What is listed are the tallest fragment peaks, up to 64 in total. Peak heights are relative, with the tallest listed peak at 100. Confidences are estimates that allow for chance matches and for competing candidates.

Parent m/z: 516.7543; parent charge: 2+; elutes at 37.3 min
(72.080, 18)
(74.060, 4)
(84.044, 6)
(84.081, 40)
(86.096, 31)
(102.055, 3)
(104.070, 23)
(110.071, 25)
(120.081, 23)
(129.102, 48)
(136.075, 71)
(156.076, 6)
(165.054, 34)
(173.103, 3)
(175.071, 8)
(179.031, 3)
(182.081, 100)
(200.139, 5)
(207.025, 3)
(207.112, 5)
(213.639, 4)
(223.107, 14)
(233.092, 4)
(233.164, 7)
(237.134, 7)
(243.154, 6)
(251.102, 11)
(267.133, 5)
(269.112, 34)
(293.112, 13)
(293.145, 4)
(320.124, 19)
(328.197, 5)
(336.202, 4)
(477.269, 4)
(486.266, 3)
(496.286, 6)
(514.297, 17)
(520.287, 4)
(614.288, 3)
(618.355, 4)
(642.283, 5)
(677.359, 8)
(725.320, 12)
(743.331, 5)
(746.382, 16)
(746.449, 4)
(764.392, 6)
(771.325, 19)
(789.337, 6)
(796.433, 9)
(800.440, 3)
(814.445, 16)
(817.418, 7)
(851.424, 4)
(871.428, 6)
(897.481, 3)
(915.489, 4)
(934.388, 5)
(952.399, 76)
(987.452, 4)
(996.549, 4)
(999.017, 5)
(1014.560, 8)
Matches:
* KAQSVYSSY: near certain, 99%
Elemental formula: C46H69N11O16
Error: +1.6 ppm
Matched intensity: 40%
Protein's organism: Homo sapiens
Measured neutral mass: 1031.494 Da
Fragment ions:
- Imm-V, 72.080
- Imm-Q-NH3, 84.044
- Imm-K-NH3, 84.081
- Imm-Y, 136.075
- y1, 182.081
- b2, 200.139
- y2-H2O, 251.102
- y2, 269.112
- b3, 328.197
- b5-H2O, 496.286
- b5, 514.297
- b6, 677.359
- b7-H2O, 746.382
- b7, 764.392
- b8, 851.424

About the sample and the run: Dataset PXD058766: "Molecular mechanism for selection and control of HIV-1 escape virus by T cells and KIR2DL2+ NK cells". Species listed for the study: Homo sapiens and Human immunodeficiency virus 1. Conditions of this sample: strain: CD4.221-C*12:02; material: B lymphoblastoid cells; treatment: HIV-1 NL4-3 infection; genotype: virus wild type; time: 3 days post infection; extract: HLA class I peptides (W6/32 immunoprecipitation); fraction: odd fraction pool. The analysis was done without digesting the sample with a protease. Data were collected on Q Exactive HF.